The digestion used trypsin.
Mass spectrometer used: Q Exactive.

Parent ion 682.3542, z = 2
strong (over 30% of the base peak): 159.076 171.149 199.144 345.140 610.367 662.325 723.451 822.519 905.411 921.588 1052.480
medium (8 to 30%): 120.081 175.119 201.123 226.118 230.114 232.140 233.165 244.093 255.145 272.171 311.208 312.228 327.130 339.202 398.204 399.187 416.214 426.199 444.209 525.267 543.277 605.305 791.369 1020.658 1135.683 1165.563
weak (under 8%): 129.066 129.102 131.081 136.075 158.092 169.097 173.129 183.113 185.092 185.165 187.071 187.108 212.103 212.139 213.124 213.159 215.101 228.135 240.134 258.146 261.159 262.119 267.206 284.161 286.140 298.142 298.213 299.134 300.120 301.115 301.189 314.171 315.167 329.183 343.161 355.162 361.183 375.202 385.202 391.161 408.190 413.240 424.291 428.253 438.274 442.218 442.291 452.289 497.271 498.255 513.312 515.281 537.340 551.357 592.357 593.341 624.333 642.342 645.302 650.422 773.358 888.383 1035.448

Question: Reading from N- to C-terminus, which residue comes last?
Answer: Arginine, written R.

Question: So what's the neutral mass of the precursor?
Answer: The value is 1362.694 Da, the product of (m/z − 1.00728) and 2.

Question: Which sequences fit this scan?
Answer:
1. VVLFNEGPFEGR (99%)

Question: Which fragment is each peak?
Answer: 199.144 [b2]; 662.325 [y6]; 171.149 [a2]; 905.411 [y8]; 1052.480 [y9]; 444.209 [y8-H2O++]; 1165.563 [y10]; 232.140 [y2]; 120.081 [immonium F]; 605.305 [y5]; 791.369 [y7]; 312.228 [b3]; 175.119 [y1]; 888.383 [y8-NH3]; 1035.448 [y9-NH3]; 645.302 [y6-NH3]; 773.358 [y7-H2O]; 361.183 [y3]; 158.092 [y1-NH3]; 375.202 [internal LFN]; 391.161 [internal FNE]; 301.115 [internal NEG]